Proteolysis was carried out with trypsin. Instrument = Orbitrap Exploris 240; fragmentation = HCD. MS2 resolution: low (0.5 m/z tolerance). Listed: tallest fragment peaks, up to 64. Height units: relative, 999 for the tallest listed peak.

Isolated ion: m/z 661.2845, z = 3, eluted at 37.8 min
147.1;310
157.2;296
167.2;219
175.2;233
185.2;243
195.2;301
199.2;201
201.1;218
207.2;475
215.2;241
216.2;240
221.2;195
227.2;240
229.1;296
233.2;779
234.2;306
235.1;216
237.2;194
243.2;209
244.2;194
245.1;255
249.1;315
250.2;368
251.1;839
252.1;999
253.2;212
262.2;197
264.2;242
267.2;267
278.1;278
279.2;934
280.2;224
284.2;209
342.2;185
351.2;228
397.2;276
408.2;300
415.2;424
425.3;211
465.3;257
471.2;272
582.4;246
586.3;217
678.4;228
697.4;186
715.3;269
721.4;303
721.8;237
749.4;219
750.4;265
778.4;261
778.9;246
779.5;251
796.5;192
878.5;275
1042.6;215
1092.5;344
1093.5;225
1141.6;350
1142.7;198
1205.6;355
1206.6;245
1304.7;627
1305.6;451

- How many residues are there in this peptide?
  It has 16 residues.

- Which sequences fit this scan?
  1. YDEFGHEVDLVHNYMN | 0.99

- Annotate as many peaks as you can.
  a_2 251.1
y_2 264.2
b_2 279.2
b_3 408.2
y_5 678.4
b_12++ 721.4
b_6 749.4
b_13++ 778.4
b_7 878.5
b_9 1092.5
b_9 M+1 1093.5
b_10 1205.6
b_10 M+1 1206.6
b_11 1304.7
b_11 M+1 1305.6

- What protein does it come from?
  Hexamerin 70b (Hex70b, Q6J4Q1), residues 522 to 537.

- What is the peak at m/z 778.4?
  m/z 778.4 is identified as b_13++, representing the first 13 residues (YDEFGHEVDLVHN), charge 2+.